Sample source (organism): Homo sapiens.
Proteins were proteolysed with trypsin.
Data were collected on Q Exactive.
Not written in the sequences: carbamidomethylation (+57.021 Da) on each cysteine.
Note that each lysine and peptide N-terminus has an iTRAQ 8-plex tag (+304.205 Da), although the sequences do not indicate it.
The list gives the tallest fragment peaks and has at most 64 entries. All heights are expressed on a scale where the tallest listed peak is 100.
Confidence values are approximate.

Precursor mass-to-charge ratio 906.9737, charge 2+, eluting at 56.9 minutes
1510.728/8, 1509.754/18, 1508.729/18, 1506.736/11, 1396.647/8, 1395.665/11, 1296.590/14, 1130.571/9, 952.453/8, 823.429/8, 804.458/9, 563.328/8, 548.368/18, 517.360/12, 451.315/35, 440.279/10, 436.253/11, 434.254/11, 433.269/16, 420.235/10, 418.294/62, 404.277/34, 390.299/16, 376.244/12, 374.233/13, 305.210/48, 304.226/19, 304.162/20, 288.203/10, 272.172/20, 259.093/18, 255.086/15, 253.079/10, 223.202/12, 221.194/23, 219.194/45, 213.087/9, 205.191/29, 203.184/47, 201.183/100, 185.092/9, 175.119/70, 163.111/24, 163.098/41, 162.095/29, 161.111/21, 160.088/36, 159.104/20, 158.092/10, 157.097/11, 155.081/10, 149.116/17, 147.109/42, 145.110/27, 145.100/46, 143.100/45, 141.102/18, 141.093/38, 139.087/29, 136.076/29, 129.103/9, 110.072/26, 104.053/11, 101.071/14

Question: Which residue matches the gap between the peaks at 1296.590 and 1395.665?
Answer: Between the peaks lies a gap of 99.075, matching valine (V), for which the residue mass is 99.068.

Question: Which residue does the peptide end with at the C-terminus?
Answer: It is arginine (R).

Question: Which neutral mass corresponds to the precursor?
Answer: It is 1811.933 Da, since (m/z − 1.00728) × 2 gives that value.

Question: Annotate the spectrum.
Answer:
- y1, 175.119
- y4, 563.328
- y6, 823.429
- y7, 952.453
- y10, 1296.590
- y11, 1395.665
- b1, 418.294
- b2, 517.360
- y1-NH3, 158.092
- a1, 390.299
- imm Q, 101.071
- imm M, 104.053
- tag ion, 305.210

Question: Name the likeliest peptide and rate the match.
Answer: LVSQEEMEFIQR (confidence 98%)

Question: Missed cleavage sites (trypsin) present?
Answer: None.

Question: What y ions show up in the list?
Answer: y1, y4, y6, y7, y10 and y11.

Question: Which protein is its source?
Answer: Alpha-ketoglutarate dehydrogenase component 4 (KGD4, P82909), residues 88 to 99.

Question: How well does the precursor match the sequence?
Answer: The expected m/z is 906.9770, making the error -3.6 ppm.